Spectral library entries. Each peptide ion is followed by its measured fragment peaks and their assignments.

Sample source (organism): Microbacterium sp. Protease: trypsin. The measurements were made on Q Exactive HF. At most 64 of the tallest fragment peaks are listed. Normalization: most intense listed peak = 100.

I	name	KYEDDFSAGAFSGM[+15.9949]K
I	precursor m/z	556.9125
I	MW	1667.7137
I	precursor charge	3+
120.081; 100 "immonium F"
129.066; 6 "internal AG"
129.103; 25 "y1-H2O"
130.086; 3 "y1-NH3"
131.082; 8 "internal SA-CO"
136.076; 3 "immonium Y"
141.102; 3
143.119; 1
147.113; 8 "y1"
153.102; 2
157.134; 9
159.077; 5 "internal SA"
169.097; 6
169.132; 1
171.113; 1
175.119; 13
181.098; 2
191.118; 2
200.102; 2 "internal AGA"
201.106; 3
207.113; 3 "internal FS-CO"
214.083; 2
216.097; 2 "internal SAG"
217.097; 2 "internal FS-H2O"
229.101; 5
230.150; 3 "y2-CH4SO"
232.141; 3
235.108; 5 "internal FS"
268.166; 3
287.172; 5 "y3-CH4SO"
294.149; 2 "y2"
300.138; 11
342.093; 1
351.169; 7 "y3"
374.203; 16 "y4-CH4SO"
421.205; 2 "b3"
428.262; 9
438.203; 19 "y4"
490.227; 2
503.265; 2
521.273; 14 "y5-CH4SO"
523.164; 2 "internal YEDD"
536.235; 3 "b4"
541.349; 6
585.273; 15 "y5"
592.307; 3 "y6-CH4SO"
633.255; 3 "b5-H2O"
644.410; 2
649.331; 22 "y7-CH4SO"
651.261; 15 "b5"
656.305; 3 "y6"
713.327; 16 "y7"
715.444; 14
720.369; 6 "y8-CH4SO"
780.327; 2 "b6-H2O"
784.369; 7 "y8"
798.330; 6 "b6"
814.516; 7
867.353; 11 "b7-H2O"
871.393; 2 "y9"
885.357; 7 "b7"
885.554; 12
982.607; 7
1013.421; 2 "b9"
$$$$
Probability correct: 99%

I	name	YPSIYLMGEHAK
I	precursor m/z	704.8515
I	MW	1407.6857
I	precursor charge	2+
110.072; 42 "immonium H"
129.102; 9 "y1-H2O"
136.076; 100 "immonium Y"
157.098; 11 "internal PS-CO"
167.081; 11 "internal PS-H2O"
173.129; 8
175.119; 7
183.149; 7
185.092; 28 "internal PS"
209.102; 8 "internal HA"
214.043; 7
218.150; 19 "y2"
233.129; 32 "a2"
261.123; 26 "b2"
280.165; 30 "internal PSI-H2O"
298.176; 19 "internal PSI"
330.144; 24 "b3-H2O"
348.154; 24 "b3"
355.208; 26 "y3"
433.245; 9
541.274; 30 "y5"
672.313; 34 "y6"
785.397; 26 "y7"
948.457; 68 "y8"
1061.544; 24 "y9"
1148.578; 38 "y10"
$$$$
Probability correct: 99%